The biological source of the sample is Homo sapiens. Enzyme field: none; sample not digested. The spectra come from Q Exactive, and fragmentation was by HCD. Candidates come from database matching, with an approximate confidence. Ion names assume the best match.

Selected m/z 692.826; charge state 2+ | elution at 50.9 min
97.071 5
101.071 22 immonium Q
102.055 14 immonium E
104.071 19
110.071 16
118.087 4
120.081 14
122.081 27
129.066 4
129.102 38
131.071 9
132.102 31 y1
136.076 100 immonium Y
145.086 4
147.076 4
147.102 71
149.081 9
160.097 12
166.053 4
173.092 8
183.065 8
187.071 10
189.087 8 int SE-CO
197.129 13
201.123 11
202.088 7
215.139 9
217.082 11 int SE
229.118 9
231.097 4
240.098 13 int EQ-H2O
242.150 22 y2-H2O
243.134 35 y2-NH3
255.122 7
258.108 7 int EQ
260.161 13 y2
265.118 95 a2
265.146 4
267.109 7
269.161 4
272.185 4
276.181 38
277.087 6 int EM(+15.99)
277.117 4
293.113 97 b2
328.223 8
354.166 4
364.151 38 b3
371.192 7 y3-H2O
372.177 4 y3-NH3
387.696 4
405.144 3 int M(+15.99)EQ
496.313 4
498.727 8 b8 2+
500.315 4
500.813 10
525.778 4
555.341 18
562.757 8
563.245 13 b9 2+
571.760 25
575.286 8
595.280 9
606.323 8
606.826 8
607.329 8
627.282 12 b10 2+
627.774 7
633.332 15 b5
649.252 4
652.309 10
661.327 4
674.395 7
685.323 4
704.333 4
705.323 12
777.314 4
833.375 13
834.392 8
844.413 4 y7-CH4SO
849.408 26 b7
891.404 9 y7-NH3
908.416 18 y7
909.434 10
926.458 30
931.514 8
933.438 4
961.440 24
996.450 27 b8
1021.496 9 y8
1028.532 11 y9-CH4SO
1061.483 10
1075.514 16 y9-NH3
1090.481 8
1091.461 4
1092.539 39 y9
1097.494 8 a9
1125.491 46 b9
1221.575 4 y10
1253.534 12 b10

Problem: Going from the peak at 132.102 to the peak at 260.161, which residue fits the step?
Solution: Delta = 128.059; match: glutamine (Q) (residue mass 128.059).

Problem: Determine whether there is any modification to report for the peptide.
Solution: Yes. Present: oxidation on M8.

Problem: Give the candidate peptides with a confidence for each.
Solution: YEAIRSEM(+15.99)EQL (99%)